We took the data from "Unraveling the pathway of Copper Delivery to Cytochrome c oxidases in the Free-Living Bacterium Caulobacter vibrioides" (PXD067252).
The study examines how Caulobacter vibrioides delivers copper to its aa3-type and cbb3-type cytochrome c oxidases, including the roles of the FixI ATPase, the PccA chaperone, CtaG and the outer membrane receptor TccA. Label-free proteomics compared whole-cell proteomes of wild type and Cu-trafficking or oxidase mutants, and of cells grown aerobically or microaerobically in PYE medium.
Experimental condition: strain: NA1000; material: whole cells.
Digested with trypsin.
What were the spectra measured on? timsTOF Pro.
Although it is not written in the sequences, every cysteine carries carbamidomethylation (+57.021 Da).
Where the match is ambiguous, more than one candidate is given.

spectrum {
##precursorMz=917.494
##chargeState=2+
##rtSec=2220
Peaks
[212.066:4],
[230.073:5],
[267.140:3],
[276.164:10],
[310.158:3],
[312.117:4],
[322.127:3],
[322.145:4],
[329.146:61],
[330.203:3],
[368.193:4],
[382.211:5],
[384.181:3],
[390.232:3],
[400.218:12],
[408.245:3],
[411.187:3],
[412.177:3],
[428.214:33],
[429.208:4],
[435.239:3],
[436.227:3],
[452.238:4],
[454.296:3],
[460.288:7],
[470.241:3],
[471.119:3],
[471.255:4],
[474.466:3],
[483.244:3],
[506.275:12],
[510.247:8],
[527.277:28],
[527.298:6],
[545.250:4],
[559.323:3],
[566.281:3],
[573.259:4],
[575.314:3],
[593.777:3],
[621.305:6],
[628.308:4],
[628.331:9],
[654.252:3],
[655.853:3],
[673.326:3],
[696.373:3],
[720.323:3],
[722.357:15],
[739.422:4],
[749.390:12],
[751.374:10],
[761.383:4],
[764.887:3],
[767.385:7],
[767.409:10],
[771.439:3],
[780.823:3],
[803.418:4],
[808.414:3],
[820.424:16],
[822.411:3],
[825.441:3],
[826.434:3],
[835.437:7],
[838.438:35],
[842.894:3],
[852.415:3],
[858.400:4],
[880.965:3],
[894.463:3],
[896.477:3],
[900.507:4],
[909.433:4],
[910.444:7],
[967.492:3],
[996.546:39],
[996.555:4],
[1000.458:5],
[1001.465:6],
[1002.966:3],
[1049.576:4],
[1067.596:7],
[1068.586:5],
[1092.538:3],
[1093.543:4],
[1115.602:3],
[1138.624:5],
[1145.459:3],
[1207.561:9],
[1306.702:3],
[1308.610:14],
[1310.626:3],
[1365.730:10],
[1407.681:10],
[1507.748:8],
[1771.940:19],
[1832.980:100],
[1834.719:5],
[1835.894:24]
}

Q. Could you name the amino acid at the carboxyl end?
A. Arginine, symbol R.

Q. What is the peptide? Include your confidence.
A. ALGQTGPAAAPPNLDALTR
ID confidence: near certain, 99%

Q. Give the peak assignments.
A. 996.546 (y9); 838.438 (b10); 820.424 (b10-H2O); 749.390 (b9-H2O); 400.218 (int LGQT); 276.164 (y2); 767.409 (b9); 460.288 (y4); 1067.596 (y10); 1138.624 (y11); 471.255 (b5); 1049.576 (y10-H2O); 1306.702 (y13); 575.314 (y5); 696.373 (b8); 825.441 (y17^2)
Likely co-fragmented peptide: NDVVVTDQELTDAIM(ox)R/2 at m/z 917.95, with 329.146 (b3); 428.214 (b4); 435.239 (y3); 506.275 (y4); 621.305 (y5); 628.331 (b6); 835.437 (y7); 1000.458 (b9); 1092.538 (y9); 1207.561 (y10); 1308.610 (y11); 1407.681 (y12)